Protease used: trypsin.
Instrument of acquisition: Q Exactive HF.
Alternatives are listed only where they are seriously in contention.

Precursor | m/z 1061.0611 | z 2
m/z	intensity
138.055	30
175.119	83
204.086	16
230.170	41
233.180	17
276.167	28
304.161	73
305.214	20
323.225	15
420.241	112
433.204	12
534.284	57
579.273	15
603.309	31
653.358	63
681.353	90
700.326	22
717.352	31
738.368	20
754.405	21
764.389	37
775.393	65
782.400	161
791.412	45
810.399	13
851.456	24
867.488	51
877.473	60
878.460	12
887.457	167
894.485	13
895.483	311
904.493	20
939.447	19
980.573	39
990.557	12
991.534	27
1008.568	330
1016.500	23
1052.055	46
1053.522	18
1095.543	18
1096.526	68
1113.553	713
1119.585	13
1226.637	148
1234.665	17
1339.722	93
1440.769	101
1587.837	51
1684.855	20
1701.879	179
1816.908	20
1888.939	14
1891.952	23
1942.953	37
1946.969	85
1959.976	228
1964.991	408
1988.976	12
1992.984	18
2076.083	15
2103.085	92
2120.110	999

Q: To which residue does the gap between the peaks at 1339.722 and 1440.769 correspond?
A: The residue matching the gap of 101.047 is threonine (T), residue mass 101.048.

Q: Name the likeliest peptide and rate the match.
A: (+304.21)-DNFTLIPEGINGIEER
Confidence in the match: firm

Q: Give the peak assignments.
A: 175.119 (y(1)); 304.161 (y(2)); 433.204 (y(3)); 603.309 (y(5)); 717.352 (y(6)); 887.457 (y(8)); 1016.500 (y(9)); 1113.553 (y(10)); 1226.637 (y(11)); 1339.722 (y(12)); 1440.769 (y(13)); 1587.837 (y(14)); 1701.879 (y(15)); 420.241 (b(1)); 534.284 (b(2)); 681.353 (b(3)); 782.400 (b(4)); 895.483 (b(5)); 1008.568 (b(6)); 1234.665 (b(8)); 700.326 (y(6)-NH3); 1095.543 (y(10)-H2O); 1096.526 (y(10)-NH3); 1684.855 (y(15)-NH3); 764.389 (b(4)-H2O); 877.473 (b(5)-H2O); 878.460 (b(5)-NH3); 990.557 (b(6)-H2O); 991.534 (b(6)-NH3); 653.358 (a(3)); 754.405 (a(4)); 867.488 (a(5)); 980.573 (a(6)); 1052.055 (prec-H2O²⁺); 305.214 (intact tag)

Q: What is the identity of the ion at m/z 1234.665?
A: For m/z 1234.665, the assignment is b(8): the first 8 residues (DNFTLIPE), charge 1+.

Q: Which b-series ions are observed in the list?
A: b1, b2, b3, b4, b5, b6 and b8.

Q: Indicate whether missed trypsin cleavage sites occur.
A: Count: 0.

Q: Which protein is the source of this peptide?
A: Dihydropyrimidinase-related protein 4 (Dpysl4, Q62951), residues 338 to 353.